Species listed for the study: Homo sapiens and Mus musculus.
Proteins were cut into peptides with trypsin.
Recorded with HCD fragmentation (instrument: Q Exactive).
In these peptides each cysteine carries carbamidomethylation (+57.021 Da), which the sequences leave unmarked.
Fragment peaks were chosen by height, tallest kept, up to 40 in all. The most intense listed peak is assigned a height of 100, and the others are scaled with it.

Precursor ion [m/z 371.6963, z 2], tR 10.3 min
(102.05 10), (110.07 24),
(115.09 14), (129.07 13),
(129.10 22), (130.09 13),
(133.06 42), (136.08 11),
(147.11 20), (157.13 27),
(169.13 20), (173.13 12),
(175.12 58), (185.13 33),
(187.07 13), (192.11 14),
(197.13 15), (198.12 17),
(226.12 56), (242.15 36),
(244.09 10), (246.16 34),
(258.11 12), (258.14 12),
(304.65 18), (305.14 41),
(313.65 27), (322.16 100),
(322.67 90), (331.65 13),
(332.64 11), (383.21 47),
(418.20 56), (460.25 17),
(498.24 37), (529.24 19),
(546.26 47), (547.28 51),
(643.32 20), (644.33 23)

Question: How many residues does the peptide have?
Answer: The peptide has 7 residues.

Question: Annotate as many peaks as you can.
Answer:
322.16	y6²⁺
175.12	y1
418.20	y4
546.26	y5
313.65	y6-NH3²⁺
643.32	y6
169.13	a2
529.24	y5-NH3
197.13	b2
244.09	internal-GAD

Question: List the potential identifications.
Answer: VPQGADR
P(correct): 90%
Also possible: none in contention

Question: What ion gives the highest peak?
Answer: The peak at m/z 322.16 is the ion y6²⁺, which here means the last 6 residues (PQGADR), charge 2+.

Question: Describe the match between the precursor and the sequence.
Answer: Calculated m/z: 371.6958; error: +1.5 ppm.

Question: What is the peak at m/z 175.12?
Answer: The annotation at m/z 175.12 is y1, which stands for the last residue (R), charge 1+.

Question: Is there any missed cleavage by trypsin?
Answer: No site was missed.